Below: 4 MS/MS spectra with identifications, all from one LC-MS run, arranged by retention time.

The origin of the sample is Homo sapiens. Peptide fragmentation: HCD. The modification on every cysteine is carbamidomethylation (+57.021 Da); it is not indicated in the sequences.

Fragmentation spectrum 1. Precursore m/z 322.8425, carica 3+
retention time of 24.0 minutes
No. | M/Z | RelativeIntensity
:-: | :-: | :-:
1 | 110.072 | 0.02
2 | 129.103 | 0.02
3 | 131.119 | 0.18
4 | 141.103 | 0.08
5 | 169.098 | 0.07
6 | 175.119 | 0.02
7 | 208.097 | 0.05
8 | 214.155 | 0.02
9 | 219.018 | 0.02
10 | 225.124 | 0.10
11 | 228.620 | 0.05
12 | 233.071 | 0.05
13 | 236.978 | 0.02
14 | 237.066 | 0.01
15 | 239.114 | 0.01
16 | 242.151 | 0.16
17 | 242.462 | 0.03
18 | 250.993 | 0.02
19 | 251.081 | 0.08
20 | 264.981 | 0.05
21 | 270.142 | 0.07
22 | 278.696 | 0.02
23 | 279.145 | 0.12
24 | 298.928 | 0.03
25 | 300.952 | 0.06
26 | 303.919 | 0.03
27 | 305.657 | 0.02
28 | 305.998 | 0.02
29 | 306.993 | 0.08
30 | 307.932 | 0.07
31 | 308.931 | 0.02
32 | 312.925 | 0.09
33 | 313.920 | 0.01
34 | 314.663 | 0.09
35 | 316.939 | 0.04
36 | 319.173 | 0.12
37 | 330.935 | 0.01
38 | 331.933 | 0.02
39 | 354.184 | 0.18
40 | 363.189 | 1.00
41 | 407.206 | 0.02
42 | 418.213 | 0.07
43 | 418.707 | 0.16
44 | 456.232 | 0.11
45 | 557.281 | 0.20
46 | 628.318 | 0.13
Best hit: LQPATHGSR (prob. 99%)
Interpreted peaks: 110.072 (Imm-H) | 141.103 (internal PA-CO) | 169.098 (internal PA) | 175.119 (y1) | 214.155 (a2) | 225.124 (b2-NH3) | 228.620 (y4++) | 239.114 (internal TH) | 242.151 (b2) | 242.462 (y7+++) | 270.142 (y5-H2O++) | 279.145 (y5++) | 305.657 (y6-H2O++) | 314.663 (y6++) | 319.173 (y3) | 354.184 (y7-H2O++) | 363.189 (y7++) | 407.206 (internal PATH) | 418.213 (y8-H2O++) | 418.707 (y8-NH3++) | 456.232 (y4) | 557.281 (y5) | 628.318 (y6)

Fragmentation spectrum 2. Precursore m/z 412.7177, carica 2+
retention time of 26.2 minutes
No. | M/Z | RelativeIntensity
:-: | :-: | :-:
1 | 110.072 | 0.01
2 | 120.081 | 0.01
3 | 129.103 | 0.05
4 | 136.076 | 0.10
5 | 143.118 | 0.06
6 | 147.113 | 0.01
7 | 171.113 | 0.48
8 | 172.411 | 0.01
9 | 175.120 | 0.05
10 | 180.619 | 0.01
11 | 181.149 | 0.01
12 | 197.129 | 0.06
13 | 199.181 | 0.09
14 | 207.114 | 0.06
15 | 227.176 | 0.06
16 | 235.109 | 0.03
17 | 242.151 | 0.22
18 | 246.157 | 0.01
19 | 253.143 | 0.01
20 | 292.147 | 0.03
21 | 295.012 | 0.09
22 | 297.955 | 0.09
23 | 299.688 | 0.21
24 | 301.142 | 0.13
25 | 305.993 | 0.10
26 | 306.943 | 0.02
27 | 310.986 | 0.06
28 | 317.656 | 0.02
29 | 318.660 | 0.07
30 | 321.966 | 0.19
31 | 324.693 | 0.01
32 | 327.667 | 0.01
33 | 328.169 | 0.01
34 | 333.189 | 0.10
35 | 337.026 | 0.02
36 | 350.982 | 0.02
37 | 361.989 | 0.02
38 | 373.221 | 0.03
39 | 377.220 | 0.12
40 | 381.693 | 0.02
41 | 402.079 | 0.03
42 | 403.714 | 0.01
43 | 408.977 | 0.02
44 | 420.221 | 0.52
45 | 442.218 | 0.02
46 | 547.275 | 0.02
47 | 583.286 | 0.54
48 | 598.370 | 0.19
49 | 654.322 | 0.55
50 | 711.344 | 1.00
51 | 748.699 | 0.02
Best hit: LGAYSSAR (prob. 99%)
Interpreted peaks: 136.076 (Imm-Y) | 143.118 (a2) | 171.113 (b2) | 175.120 (y1) | 207.114 (internal AY-CO) | 235.109 (internal AY) | 242.151 (b3) | 246.157 (y2) | 292.147 (y5++) | 318.660 (y6-H2O++) | 327.667 (y6++) | 333.189 (y3) | 403.714 (prec-H2O++) | 420.221 (y4) | 583.286 (y5) | 654.322 (y6) | 711.344 (y7)

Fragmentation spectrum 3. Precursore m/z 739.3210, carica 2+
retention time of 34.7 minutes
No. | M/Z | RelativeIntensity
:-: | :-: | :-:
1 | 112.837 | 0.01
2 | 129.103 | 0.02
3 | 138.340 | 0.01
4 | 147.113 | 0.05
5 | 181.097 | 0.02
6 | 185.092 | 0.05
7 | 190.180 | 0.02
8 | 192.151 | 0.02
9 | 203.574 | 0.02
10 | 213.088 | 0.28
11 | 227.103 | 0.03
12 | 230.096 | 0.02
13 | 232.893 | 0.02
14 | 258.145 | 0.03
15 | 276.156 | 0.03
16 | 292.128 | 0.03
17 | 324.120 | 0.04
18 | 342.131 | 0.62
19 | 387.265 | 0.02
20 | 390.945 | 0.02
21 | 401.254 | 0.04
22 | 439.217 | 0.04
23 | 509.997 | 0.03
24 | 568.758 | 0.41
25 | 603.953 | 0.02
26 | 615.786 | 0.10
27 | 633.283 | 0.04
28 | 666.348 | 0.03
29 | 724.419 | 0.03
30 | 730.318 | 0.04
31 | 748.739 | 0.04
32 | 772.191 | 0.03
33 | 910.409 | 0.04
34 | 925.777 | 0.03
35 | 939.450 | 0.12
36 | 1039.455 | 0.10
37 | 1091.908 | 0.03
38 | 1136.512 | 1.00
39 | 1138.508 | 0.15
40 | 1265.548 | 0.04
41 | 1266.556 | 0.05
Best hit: DPEPEDENLYEK (prob. 99%)
Interpreted peaks: 129.103 (y1-H2O) | 147.113 (y1) | 185.092 (a2) | 213.088 (b2) | 227.103 (internal PE) | 258.145 (y2-H2O) | 276.156 (y2) | 324.120 (b3-H2O) | 342.131 (b3) | 439.217 (y3) | 568.758 (y9++) | 633.283 (y10++) | 666.348 (y5) | 730.318 (prec-H2O++) | 910.409 (y7) | 1039.455 (y8) | 1136.512 (y9) | 1265.548 (y10) | 1266.556 (y10 iso1)

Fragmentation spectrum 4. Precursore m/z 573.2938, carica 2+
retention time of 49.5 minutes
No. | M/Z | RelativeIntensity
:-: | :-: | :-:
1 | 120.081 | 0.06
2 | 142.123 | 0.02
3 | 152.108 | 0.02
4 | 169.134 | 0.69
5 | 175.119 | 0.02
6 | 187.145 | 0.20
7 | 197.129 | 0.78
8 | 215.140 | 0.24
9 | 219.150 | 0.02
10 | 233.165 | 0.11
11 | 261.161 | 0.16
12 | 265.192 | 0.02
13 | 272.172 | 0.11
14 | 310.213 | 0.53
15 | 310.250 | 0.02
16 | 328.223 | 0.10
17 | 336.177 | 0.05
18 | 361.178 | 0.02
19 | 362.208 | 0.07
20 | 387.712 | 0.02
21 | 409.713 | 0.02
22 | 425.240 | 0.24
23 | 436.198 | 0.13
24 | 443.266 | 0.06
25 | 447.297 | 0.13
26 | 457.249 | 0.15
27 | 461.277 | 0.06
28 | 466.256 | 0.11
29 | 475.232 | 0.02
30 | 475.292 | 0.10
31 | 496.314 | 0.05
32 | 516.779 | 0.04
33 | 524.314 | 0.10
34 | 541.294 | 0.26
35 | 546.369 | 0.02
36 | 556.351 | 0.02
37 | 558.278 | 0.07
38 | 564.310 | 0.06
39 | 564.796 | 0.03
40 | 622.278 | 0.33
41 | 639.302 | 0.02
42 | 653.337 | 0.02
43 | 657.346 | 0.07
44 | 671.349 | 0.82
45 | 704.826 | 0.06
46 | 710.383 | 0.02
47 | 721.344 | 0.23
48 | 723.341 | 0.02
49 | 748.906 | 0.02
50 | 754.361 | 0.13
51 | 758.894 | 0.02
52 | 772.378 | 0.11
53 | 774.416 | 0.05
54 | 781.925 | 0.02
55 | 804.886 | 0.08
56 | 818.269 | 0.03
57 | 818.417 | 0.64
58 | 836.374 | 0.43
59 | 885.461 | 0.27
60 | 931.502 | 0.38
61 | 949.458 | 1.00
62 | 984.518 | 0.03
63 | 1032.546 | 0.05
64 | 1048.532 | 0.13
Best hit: PVLDVWNM[Oxidation]R (prob. 99%)
Interpreted peaks: 169.134 (a2) | 175.119 (y1) | 197.129 (b2) | 310.213 (b3) | 361.178 (y5++) | 425.240 (b4) | 436.198 (y3) | 475.232 (y7++) | 496.314 (a5) | 524.314 (b5) | 541.294 (prec-CH4SO++) | 558.278 (y4-CH4SO) | 622.278 (y4) | 657.346 (y5-CH4SO) | 710.383 (b6) | 721.344 (y5) | 772.378 (y6-CH4SO) | 836.374 (y6) | 885.461 (y7-CH4SO) | 949.458 (y7) | 1048.532 (y8)